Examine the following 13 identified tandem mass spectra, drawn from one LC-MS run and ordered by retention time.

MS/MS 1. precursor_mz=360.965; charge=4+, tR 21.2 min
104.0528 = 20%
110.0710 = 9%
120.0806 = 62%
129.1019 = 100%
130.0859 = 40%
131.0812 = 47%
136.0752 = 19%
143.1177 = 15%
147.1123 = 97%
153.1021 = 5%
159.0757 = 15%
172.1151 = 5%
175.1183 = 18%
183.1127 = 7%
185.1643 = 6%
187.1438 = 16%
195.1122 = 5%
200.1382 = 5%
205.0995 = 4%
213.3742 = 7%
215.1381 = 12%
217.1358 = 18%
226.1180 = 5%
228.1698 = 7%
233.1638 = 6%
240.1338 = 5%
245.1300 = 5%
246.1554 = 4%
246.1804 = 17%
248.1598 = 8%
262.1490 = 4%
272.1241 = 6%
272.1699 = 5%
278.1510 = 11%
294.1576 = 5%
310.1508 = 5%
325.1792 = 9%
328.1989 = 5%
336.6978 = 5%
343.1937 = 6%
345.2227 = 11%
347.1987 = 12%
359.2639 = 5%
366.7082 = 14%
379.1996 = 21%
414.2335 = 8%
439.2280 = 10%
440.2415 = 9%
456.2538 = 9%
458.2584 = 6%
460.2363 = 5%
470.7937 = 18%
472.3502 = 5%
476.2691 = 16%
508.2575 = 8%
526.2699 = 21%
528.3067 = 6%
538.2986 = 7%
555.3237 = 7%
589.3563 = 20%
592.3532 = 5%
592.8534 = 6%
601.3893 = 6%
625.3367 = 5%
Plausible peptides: {"SAVKDPNKELIVK": "99%"}
Theoretical neutral mass: 1439.8348 Da
Matched intensity: 44%
Peak labels: 129.10 -> y1-H2O, 130.09 -> y1-NH3, 131.08 -> a2, 147.11 -> y1, 159.08 -> b2, 228.17 -> y2-H2O, 240.13 -> b3-H2O, 246.18 -> y2, 343.19 -> int. VKD, 359.26 -> y3, 414.23 -> int. AVKD, 470.79 -> y8++, 472.35 -> y4, 528.31 -> y9++, 592.35 -> y10++, 592.85 -> y10++ M+1, 601.39 -> y5

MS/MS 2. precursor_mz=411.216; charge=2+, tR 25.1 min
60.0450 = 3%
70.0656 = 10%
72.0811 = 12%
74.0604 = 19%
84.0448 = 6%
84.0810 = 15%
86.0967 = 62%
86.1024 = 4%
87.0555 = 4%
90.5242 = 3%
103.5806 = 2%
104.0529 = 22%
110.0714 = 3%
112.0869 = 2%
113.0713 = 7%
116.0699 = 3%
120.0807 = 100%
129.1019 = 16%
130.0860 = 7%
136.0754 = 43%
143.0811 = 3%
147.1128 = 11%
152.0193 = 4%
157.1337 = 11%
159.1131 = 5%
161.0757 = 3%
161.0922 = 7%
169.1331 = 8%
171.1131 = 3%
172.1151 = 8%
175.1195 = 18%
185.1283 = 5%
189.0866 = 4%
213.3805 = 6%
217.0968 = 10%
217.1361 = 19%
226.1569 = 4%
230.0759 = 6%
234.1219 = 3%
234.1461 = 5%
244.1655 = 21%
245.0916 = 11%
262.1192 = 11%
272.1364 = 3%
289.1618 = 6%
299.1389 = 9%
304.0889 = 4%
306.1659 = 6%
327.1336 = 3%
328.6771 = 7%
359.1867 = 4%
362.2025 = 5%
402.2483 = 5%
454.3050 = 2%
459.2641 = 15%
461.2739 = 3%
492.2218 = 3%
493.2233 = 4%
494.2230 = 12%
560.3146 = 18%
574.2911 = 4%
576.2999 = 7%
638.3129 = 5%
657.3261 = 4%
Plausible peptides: {"FNTGLNR": "99%"}
Theoretical neutral mass: 820.4192 Da
Matched intensity: 44%
Peak labels: 74.06 -> immonium T, 86.10 -> immonium L/I, 87.06 -> immonium N, 112.09 -> immonium R-NH3, 120.08 -> immonium F, 175.12 -> y1, 234.12 -> a2, 245.09 -> b2-NH3, 262.12 -> b2, 272.14 -> y2-NH3, 289.16 -> y2, 328.68 -> y6-H2O++, 402.25 -> y3, 459.26 -> y4, 560.31 -> y5, 657.33 -> y6-NH3

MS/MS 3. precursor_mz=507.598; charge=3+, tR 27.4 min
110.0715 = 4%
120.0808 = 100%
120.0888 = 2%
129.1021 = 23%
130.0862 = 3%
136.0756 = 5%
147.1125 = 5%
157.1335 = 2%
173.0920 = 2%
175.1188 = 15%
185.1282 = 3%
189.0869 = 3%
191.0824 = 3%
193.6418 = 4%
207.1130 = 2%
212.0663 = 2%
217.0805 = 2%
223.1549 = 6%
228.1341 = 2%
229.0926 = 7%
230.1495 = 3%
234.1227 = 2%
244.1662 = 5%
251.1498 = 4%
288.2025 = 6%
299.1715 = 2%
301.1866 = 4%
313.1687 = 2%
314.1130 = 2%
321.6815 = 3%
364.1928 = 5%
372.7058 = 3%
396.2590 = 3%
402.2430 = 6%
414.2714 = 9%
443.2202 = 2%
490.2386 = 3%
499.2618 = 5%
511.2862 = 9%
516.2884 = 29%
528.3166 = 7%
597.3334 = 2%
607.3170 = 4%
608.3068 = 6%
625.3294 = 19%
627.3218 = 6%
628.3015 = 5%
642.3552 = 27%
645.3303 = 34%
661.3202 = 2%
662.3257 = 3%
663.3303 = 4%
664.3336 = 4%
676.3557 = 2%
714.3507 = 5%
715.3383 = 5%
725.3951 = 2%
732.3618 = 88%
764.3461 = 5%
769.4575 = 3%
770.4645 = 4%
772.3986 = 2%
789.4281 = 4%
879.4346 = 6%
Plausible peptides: {"KTAINNFSENNIR": "99%"}
Theoretical neutral mass: 1519.7743 Da
Matched intensity: 77%
Peak labels: 120.08 -> immonium F, 157.13 -> int. AI-CO, 173.09 -> int. TA, 175.12 -> y1, 185.13 -> int. AI, 189.09 -> int. SE-CO, 217.08 -> int. SE, 228.13 -> int. IN, 229.09 -> int. NN, 230.15 -> b2, 288.20 -> y2, 299.17 -> int. AIN, 301.19 -> b3, 313.17 -> b6-NH3++, 321.68 -> b6++, 396.26 -> b4-H2O, 402.24 -> y3, 414.27 -> b4, 499.26 -> y4-NH3, 511.29 -> b5-NH3, 516.29 -> y4, 528.32 -> b5, 625.33 -> b6-NH3, 627.32 -> y5-H2O, 628.30 -> y5-NH3, 642.36 -> b6, 645.33 -> y5, 714.35 -> y6-H2O, 715.34 -> y6-NH3, 732.36 -> y6, 772.40 -> b7-NH3, 789.43 -> b7, 879.43 -> y7

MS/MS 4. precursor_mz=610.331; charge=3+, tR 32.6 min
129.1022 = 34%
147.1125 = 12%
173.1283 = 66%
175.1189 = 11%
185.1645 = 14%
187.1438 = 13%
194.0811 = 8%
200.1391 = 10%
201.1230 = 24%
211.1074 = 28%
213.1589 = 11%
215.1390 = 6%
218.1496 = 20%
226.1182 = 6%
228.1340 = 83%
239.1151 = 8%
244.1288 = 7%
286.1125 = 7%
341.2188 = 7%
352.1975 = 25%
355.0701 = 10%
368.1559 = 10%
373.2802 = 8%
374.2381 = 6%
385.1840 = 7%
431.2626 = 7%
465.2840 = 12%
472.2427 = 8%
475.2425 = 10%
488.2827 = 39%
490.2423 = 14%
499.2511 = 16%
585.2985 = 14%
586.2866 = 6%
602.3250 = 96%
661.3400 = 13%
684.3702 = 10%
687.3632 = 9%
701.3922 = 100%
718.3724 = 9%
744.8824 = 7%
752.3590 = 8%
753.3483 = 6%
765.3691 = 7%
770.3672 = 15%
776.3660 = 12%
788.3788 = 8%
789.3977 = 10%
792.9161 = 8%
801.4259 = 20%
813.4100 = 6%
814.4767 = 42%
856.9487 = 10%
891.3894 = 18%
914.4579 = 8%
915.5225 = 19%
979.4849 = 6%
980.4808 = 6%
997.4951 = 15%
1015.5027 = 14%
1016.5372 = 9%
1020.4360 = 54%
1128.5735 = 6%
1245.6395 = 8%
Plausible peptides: {"VQIDKDNTTIVNGGGVAK": "99%"}
Theoretical neutral mass: 1827.9690 Da
Matched intensity: 66%
Peak labels: 129.10 -> y1-H2O, 147.11 -> y1, 185.16 -> int. IV-CO, 187.14 -> int. TI-CO, 200.14 -> a2, 201.12 -> y2-NH3, 211.11 -> b2-NH3, 213.16 -> int. IV, 215.14 -> int. TI, 218.15 -> y2, 228.13 -> b2, 244.13 -> int. DK, 286.11 -> int. NGGG, 341.22 -> b3, 374.24 -> y4, 431.26 -> y5, 472.24 -> int. IDKD, 488.28 -> y6, 499.25 -> b9-H2O++, 585.30 -> y7-NH3, 602.33 -> y7, 684.37 -> y8-NH3, 687.36 -> y14++, 701.39 -> y8, 744.88 -> y15++, 792.92 -> y16-NH3++, 801.43 -> y16++, 813.41 -> b7, 814.48 -> y9, 856.95 -> y17-NH3++, 914.46 -> b8, 915.52 -> y10, 997.50 -> b9-H2O, 1015.50 -> b9, 1245.64 -> y13

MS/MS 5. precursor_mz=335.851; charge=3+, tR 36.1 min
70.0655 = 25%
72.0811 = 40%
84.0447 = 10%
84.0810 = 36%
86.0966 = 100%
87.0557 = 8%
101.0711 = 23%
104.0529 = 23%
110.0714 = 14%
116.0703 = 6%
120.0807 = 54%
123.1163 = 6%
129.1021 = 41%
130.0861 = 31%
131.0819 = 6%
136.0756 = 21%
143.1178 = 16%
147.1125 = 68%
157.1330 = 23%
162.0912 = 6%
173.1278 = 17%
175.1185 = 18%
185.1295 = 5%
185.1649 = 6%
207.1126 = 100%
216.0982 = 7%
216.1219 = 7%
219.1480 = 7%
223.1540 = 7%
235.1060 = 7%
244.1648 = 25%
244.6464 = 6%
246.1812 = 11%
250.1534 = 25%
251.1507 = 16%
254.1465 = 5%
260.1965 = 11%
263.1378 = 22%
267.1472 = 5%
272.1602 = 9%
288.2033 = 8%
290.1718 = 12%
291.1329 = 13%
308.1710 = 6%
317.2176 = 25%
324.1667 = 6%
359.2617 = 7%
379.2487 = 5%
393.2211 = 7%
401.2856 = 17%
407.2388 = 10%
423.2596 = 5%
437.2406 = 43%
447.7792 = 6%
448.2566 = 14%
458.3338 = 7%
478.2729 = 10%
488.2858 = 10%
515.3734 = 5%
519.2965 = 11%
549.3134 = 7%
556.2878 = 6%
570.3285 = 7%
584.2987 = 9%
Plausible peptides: {"ASQLSAMGLK": "98%"}
Theoretical neutral mass: 1004.5325 Da
Matched intensity: 37%
Peak labels: 84.04 -> immonium Q-NH3, 84.08 -> immonium K-NH3, 86.10 -> immonium L/I, 101.07 -> immonium Q, 104.05 -> immonium M, 129.10 -> y1-H2O, 130.09 -> y1-NH3, 131.08 -> a2, 147.11 -> y1, 216.12 -> y4-NH3++, 260.20 -> y2, 272.16 -> int. LSA, 317.22 -> y3, 448.26 -> y4, 519.30 -> y5

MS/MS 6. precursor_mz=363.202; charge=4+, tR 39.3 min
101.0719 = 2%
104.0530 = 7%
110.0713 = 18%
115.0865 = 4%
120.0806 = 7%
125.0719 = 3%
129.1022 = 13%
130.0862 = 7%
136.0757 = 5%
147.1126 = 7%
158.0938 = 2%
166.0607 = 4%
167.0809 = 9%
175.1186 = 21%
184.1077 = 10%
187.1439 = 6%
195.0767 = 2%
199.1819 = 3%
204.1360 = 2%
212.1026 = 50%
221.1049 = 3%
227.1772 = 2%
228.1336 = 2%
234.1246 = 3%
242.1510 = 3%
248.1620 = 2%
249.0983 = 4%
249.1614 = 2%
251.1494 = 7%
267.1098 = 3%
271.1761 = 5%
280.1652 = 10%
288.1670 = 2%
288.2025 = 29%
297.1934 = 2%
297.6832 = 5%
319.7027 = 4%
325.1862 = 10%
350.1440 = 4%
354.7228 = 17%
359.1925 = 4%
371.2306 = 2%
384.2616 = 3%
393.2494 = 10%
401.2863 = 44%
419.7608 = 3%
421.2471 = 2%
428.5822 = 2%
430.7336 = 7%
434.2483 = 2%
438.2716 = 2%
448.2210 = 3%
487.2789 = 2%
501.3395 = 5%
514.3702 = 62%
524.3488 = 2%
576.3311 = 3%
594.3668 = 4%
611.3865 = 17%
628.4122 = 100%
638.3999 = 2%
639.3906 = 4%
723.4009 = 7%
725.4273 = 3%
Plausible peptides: {"MEHTILSHLQIK": "90%"}
Theoretical neutral mass: 1448.7810 Da
Matched intensity: 12%
Peak labels: 101.07 -> immonium Q, 104.05 -> immonium M, 110.07 -> immonium H, 129.10 -> y1-H2O, 130.09 -> y1-NH3, 147.11 -> y1, 319.70 -> y5++, 371.23 -> y3-NH3, 419.76 -> y7++, 501.34 -> y4, 638.40 -> y5, 725.43 -> y6

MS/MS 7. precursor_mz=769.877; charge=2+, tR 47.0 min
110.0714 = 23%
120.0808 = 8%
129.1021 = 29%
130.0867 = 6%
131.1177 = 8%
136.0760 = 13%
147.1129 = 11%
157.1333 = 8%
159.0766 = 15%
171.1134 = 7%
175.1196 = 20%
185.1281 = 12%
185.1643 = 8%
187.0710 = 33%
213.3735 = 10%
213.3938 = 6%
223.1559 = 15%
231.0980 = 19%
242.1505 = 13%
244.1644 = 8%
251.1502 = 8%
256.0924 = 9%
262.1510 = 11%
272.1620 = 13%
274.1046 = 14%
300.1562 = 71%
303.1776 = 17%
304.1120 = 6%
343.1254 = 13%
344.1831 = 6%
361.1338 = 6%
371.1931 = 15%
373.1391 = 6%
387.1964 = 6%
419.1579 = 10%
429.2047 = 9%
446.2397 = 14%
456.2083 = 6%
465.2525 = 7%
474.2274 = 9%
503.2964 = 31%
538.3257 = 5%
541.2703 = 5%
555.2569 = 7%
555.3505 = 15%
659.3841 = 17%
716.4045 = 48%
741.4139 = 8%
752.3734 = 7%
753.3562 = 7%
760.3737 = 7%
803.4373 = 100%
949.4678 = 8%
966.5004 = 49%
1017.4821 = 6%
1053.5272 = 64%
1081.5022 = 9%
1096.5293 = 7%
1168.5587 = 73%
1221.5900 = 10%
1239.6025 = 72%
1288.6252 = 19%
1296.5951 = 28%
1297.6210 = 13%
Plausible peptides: {"DAIADSYSGGVSIQR": "99%"}
Theoretical neutral mass: 1537.7372 Da
Matched intensity: 63%
Peak labels: 136.08 -> immonium Y, 157.13 -> int. AI-CO, 159.08 -> a2, 175.12 -> y1, 185.13 -> int. AI, 187.07 -> b2, 242.15 -> int. IQ, 256.09 -> int. ADS-H2O, 272.16 -> a3, 274.10 -> int. ADS, 300.16 -> b3, 303.18 -> y2, 371.19 -> b4, 503.30 -> y4, 659.38 -> y6, 716.40 -> y7, 803.44 -> y8, 949.47 -> y9-NH3, 966.50 -> y9, 1053.53 -> y10, 1168.56 -> y11, 1221.59 -> y12-H2O, 1239.60 -> y12

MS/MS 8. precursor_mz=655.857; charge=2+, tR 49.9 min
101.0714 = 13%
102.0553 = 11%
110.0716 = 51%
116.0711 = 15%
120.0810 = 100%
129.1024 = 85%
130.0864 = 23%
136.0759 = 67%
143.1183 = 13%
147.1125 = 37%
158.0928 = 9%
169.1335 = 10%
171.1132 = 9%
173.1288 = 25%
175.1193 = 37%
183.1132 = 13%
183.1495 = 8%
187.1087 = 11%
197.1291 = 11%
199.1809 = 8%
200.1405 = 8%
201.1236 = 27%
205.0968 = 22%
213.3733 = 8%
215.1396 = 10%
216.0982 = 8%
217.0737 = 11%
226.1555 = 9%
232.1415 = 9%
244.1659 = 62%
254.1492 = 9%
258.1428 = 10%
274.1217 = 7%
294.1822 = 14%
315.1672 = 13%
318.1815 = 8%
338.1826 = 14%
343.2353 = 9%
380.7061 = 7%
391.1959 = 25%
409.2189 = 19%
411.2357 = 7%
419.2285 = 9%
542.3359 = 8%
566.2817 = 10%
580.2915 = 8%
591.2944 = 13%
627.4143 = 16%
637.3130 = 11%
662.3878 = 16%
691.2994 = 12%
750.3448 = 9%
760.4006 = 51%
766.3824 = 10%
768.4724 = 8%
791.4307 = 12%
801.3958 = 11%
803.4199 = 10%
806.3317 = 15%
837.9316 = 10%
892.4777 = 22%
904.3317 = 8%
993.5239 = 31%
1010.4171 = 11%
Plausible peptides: {"FGITTEGYVVPK": "90%"}
Theoretical neutral mass: 1309.6918 Da
Matched intensity: 44%
Peak labels: 102.06 -> immonium E, 120.08 -> immonium F, 129.10 -> y1-H2O, 130.09 -> y1-NH3, 136.08 -> immonium Y, 147.11 -> y1, 205.10 -> b2, 226.16 -> y2-H2O, 244.17 -> y2, 318.18 -> b3, 343.24 -> y3, 419.23 -> b4, 662.39 -> y6, 791.43 -> y7, 892.48 -> y8, 993.52 -> y9

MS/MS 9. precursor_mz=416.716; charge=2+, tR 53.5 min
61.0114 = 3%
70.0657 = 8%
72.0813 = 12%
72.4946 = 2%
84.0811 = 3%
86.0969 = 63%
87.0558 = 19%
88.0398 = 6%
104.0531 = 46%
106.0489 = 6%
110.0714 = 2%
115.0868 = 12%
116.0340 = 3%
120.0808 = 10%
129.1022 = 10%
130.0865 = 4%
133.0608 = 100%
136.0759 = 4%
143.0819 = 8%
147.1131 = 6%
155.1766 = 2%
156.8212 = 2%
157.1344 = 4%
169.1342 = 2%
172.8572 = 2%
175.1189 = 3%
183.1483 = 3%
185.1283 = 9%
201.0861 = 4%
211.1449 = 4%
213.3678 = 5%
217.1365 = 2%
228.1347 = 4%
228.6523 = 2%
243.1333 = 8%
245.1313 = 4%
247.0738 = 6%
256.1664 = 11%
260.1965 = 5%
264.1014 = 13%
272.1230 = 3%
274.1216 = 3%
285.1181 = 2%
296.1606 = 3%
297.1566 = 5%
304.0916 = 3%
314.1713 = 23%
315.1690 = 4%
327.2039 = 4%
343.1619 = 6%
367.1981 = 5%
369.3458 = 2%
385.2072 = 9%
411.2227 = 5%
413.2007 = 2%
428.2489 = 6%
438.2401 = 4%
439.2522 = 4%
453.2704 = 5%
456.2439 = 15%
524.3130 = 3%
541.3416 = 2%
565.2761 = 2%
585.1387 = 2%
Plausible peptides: {"AALEALMN": "98%"}
Theoretical neutral mass: 831.4160 Da
Matched intensity: 69%
Peak labels: 86.10 -> immonium L/I, 87.06 -> immonium N, 104.05 -> immonium M, 115.09 -> a2, 116.03 -> y1-NH3, 133.06 -> y1, 143.08 -> b2, 157.13 -> int. AL-CO, 185.13 -> int. AL, 201.09 -> int. EA, 217.14 -> int. LM-CO, 243.13 -> int. LE, 245.13 -> int. LM, 247.07 -> y2-NH3, 256.17 -> b3, 264.10 -> y2, 296.16 -> int. ALE-H2O, 314.17 -> int. ALE, 367.20 -> b4-H2O, 385.21 -> b4, 428.25 -> a5, 438.24 -> b5-H2O, 456.24 -> b5

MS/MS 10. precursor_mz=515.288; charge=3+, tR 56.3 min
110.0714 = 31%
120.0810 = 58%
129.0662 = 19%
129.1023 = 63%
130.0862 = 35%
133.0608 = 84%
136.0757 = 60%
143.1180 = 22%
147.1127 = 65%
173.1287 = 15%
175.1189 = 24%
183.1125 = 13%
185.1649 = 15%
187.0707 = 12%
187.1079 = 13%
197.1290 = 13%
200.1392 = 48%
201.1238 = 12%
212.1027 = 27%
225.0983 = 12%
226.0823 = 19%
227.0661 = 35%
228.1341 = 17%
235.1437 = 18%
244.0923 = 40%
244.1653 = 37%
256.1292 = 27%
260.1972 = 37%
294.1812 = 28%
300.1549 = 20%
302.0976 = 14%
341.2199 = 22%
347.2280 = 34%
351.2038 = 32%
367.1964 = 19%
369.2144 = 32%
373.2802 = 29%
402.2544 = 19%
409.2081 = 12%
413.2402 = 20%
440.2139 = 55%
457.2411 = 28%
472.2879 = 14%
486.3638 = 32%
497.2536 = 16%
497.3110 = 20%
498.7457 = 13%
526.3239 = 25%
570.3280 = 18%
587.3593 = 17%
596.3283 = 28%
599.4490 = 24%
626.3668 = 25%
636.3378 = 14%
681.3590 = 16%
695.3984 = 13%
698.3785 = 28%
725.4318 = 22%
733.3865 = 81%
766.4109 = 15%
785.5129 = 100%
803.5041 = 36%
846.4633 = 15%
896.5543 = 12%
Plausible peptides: {"KDVNLQIPNIDFK": "99%"}
Theoretical neutral mass: 1542.8406 Da
Matched intensity: 29%
Peak labels: 120.08 -> immonium F, 129.10 -> y1-H2O, 130.09 -> y1-NH3, 147.11 -> y1, 294.18 -> y2, 367.20 -> y6++, 409.21 -> y3, 440.21 -> b4-NH3, 457.24 -> b4, 570.33 -> b5, 636.34 -> y5, 681.36 -> b6-NH3, 698.38 -> b6, 733.39 -> y6, 846.46 -> y7

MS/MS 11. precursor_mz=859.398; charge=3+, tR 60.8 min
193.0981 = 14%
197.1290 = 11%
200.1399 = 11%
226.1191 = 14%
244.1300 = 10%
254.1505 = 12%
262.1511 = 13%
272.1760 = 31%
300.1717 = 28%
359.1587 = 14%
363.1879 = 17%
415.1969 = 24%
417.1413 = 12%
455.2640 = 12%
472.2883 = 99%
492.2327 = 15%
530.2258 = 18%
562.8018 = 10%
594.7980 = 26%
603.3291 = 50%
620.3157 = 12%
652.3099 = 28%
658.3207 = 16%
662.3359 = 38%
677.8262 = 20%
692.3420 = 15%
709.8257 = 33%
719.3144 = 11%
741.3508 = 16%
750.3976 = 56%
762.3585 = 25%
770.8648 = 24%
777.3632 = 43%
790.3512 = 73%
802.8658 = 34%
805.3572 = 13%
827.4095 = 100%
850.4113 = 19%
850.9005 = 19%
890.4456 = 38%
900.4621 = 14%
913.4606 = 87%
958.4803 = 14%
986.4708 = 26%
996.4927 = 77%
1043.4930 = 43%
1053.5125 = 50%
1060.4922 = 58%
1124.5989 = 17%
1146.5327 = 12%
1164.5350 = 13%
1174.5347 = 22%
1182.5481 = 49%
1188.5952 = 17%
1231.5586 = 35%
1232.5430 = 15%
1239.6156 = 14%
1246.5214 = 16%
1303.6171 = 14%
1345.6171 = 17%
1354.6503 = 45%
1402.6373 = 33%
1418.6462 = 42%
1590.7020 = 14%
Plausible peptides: {"TRENMSAPVGMGYEYLDGLESEK": "90%"}
Theoretical neutral mass: 2575.1571 Da
Matched intensity: 33%
Peak labels: 254.15 -> int. PVG, 363.19 -> y3, 492.23 -> y4, 662.34 -> y6, 719.31 -> b6, 762.36 -> a7, 777.36 -> y7, 790.35 -> b7, 890.45 -> y8, 958.48 -> a9, 986.47 -> b9, 1043.49 -> b10, 1053.51 -> y9, 1146.53 -> a11, 1164.54 -> y10-H2O, 1174.53 -> b11, 1182.55 -> y10, 1231.56 -> b12, 1345.62 -> y11, 1402.64 -> y12, 1590.70 -> y14

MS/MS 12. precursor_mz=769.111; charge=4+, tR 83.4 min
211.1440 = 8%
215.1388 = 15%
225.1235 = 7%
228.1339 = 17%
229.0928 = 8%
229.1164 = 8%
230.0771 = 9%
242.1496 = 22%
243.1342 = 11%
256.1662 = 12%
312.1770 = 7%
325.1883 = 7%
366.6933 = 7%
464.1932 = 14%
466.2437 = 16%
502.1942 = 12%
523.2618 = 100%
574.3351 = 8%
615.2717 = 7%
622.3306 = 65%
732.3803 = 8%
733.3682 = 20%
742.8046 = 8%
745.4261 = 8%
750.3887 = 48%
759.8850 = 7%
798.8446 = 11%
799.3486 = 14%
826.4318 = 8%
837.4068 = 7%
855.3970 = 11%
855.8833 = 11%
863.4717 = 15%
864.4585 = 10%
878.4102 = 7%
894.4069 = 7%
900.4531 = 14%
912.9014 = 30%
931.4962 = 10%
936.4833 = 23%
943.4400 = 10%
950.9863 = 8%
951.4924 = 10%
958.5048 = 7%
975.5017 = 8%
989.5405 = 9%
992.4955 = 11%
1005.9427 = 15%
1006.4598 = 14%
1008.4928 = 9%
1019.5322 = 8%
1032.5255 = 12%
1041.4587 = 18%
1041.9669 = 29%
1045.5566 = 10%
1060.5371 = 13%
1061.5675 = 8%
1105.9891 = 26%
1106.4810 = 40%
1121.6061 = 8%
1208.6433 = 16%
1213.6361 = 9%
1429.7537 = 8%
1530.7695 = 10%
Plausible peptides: {"YYHADANYNFSHLIDWAEIQVGGSFR": "90%"}
Theoretical neutral mass: 3072.4155 Da
Matched intensity: 57%
Peak labels: 215.14 -> int. EI-CO, 225.12 -> int. EI-H2O, 228.13 -> int. QV, 229.12 -> int. ID, 242.15 -> int. IQ, 243.13 -> int. EI, 366.69 -> y7-H2O++, 464.19 -> b3, 466.24 -> y4, 502.19 -> int. DWAE, 523.26 -> y5, 622.33 -> y6, 732.38 -> y7-H2O, 733.37 -> y7-NH3, 750.39 -> y7, 798.84 -> b13++, 799.35 -> b13++ M+1, 855.40 -> b14++, 863.47 -> y8, 912.90 -> b15++, 1005.94 -> b16++, 1041.46 -> b17++, 1041.97 -> b17++ M+1, 1105.99 -> b18++

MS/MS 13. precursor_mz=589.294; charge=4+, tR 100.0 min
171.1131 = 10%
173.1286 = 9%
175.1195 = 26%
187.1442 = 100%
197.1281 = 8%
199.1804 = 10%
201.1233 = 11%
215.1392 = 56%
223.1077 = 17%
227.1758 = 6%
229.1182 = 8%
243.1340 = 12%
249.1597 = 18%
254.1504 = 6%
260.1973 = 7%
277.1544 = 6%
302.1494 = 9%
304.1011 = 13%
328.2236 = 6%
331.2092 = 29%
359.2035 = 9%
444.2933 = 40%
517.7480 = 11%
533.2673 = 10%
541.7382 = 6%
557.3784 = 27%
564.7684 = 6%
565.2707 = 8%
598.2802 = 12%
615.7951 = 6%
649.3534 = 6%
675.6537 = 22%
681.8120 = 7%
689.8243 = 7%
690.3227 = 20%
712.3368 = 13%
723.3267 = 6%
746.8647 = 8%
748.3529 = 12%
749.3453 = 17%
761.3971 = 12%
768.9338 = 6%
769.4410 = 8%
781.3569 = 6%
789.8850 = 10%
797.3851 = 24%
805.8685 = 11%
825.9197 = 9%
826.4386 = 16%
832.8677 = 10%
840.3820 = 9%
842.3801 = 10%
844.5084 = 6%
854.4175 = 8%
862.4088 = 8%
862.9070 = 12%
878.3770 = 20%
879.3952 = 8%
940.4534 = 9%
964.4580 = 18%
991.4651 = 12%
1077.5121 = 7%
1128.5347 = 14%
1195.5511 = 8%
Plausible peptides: {"TVLP[Oxidation]GFIDMHVHIESESSPSR": "90%", "TVLPGFIDM[Oxidation]HVHIESESSPSR": "5%"}
These differ only in where the modification sits.
Theoretical neutral mass: 2353.1372 Da
Matched intensity: 24%
Peak labels (first sequence): 173.13 -> a2, 175.12 -> y1, 201.12 -> b2, 359.20 -> y3, 533.27 -> y5, 564.77 -> y10++, 565.27 -> y10++ M+1, 748.35 -> y13++, 749.35 -> y7, 805.87 -> y14++, 862.41 -> y15++, 862.91 -> y15++ M+1, 878.38 -> y8, 964.46 -> y17++, 991.47 -> y9, 1077.51 -> y19++, 1128.53 -> y10

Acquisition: The sample under study is from Maribacter sp. MAR_2009_72. Experimental condition: strain: MAR_2009_72 (DSM 29384); material: cells; medium: HaHa_100V with 0.3 g/L casamino acids; treatment: galactose; dose: 2 g/L; time: harvest at OD600 0.25. Digestion: trypsin. Instrument: Q Exactive HF, HCD.